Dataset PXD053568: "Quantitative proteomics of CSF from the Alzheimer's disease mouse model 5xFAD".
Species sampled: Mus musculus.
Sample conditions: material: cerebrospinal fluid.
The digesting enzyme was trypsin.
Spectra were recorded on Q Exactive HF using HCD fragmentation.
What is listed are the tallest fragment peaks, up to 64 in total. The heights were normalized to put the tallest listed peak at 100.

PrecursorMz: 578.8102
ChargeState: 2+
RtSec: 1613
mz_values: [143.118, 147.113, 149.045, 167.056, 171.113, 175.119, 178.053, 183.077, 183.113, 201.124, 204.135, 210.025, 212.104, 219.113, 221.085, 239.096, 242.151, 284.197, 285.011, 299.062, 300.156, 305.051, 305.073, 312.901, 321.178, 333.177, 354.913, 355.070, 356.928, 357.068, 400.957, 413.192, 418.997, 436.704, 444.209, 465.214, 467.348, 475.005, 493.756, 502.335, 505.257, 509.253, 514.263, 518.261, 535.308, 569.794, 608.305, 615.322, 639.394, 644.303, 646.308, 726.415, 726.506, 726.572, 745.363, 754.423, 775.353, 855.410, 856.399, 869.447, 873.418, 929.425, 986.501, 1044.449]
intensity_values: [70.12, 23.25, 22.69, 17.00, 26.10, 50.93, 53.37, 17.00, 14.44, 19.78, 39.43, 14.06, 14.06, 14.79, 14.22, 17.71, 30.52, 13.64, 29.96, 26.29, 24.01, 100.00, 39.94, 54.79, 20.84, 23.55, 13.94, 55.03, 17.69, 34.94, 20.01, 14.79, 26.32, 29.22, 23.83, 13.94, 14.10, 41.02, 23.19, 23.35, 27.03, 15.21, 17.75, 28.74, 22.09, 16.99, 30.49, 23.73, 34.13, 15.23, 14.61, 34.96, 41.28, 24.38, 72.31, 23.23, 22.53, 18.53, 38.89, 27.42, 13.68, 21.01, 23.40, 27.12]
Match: AVIQHFQEK(cam)
ID confidence: possible
Could also be: AVIQHFQE(cam)K [unlikely]
Positional isomers that this scan does not fully resolve.
Precursor neutral mass: 1155.606 Da
Annotated peaks (top candidate): 143.12 a2; 171.11 b2; 204.14 y1; 284.20 b3; 333.18 y2; 413.19 QHF internal; 444.21 y3-17; 493.76 y7(2+); 608.31 y4; 745.36 y5; 855.41 y6-18; 856.40 y6-17; 873.42 y6; 986.50 y7